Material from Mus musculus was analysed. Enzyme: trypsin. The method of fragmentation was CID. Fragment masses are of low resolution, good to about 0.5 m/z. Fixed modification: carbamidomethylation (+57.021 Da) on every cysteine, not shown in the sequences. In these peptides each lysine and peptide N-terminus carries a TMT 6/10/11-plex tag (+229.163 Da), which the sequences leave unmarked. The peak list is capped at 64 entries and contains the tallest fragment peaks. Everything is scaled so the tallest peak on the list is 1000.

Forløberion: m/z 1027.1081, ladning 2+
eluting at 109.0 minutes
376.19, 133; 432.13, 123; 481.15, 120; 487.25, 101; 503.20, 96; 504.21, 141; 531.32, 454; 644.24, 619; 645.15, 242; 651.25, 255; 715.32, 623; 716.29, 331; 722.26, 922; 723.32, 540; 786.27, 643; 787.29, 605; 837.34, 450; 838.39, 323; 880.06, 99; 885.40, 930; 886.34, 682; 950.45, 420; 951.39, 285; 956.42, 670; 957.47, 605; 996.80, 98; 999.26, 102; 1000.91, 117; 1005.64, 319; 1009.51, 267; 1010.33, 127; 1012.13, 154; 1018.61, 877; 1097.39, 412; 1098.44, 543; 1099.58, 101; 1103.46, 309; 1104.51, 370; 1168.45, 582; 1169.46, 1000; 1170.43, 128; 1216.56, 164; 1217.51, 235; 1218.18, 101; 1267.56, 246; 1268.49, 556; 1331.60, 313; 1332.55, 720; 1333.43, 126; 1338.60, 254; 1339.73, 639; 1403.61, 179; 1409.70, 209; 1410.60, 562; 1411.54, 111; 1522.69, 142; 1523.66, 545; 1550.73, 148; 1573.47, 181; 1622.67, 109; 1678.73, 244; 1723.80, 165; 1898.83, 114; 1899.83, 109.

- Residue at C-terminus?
  The residue is lysine (K).

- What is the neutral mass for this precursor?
  From (m/z − 1.00728) × 2 we get 2052.202 Da.

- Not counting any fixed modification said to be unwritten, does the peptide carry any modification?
  No, nothing to report.

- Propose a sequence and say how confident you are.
  TTVLAAVAFLDAFQK
How sure: very strong

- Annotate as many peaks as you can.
  885.40 [b7+], 722.26 [y4+], 956.42 [b8+], 786.27 [b6+], 715.32 [b5+], 644.24 [b4+], 1168.45 [y8+], 723.32 [y4+ 13C], 531.32 [b3+], 837.34 [y5+], 950.45 [y6+], 1097.39 [y7+], 716.29 [b5+ 13C], 1331.60 [b11+], 1103.46 [b9+], 951.39 [y6+ 13C], 651.25 [y3+], 1338.60 [y10+], 1267.56 [y9+], 645.15 [b4+ 13C], 1409.70 [y11+], 1216.56 [b10+], 1522.69 [y12+], 504.21 [y2+], 376.19 [y1+], 432.13 [b2+], 503.20 [a3+]

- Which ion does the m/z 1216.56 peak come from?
  The peak at m/z 1216.56 belongs to b10+, i.e. the first 10 residues (TTVLAAVAFL), charge 1+.

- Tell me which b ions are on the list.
  b2, b3, b4, b5, b6, b7, b8, b9, b10 and b11.

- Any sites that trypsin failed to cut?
  No site was missed.

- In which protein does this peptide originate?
  Protein MTSS 2 (Mtss2, Q6P9S0), residues 45 to 59.